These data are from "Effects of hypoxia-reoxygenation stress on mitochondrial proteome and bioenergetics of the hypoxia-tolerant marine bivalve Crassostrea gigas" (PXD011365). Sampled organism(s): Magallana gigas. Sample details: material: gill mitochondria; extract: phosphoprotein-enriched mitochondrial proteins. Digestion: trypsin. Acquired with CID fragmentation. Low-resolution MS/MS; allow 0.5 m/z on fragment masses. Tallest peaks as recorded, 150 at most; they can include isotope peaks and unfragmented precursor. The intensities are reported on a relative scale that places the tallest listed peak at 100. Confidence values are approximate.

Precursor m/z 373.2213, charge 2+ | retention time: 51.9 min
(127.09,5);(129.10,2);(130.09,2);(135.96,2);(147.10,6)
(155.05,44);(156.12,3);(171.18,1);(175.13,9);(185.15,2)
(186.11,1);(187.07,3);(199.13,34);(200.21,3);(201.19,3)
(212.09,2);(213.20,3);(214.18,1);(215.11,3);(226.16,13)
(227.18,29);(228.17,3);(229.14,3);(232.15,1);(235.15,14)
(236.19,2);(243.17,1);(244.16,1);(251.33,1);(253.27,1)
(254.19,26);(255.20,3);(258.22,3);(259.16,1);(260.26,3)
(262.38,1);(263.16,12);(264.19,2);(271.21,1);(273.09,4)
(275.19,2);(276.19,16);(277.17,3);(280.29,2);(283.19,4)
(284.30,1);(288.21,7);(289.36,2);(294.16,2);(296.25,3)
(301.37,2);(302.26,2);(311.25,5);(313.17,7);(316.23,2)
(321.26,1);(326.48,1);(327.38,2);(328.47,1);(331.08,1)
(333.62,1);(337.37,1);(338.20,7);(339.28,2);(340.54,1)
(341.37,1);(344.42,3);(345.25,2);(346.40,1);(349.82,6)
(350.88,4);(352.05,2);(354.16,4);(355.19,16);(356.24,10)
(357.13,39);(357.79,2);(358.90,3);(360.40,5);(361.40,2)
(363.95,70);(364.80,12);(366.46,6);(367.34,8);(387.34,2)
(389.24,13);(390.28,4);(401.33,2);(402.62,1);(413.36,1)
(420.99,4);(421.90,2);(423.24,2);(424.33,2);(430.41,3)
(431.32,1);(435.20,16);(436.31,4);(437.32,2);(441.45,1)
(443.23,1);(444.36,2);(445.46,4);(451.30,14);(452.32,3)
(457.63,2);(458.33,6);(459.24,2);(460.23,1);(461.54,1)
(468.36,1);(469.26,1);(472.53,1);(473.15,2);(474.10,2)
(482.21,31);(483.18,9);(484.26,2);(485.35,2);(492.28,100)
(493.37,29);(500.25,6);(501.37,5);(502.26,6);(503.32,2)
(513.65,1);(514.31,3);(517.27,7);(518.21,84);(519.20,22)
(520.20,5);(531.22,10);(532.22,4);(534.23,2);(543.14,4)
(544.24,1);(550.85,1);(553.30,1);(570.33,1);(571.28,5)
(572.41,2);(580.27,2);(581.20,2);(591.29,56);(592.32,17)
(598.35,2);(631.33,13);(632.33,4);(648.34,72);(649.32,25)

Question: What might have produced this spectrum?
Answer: PGVGFIR
Assignment confidence: 99%

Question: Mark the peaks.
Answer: 175.13 (y1), 288.21 (y2), 435.20 (y3), 492.28 (y4), 591.29 (y5), 648.34 (y6), 155.05 (b2), 254.19 (b3), 571.28 (b6), 631.33 (y6-NH3), 127.09 (a2), 226.16 (a3), 363.95 (p-H2O++), 436.31 (y3 iso1), 493.37 (y4 iso1), 572.41 (b6 iso1), 592.32 (y5 iso1), 632.33 (y6-NH3 iso1), 649.32 (y6 iso1)

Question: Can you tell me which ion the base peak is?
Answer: At m/z 492.28 the ion is y4, which denotes the last 4 residues (GFIR), charge 1+.

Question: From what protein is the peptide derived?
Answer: Protein kinase C (A0A8W8M3B1), residues 2 to 8 (shared; other genes: 1).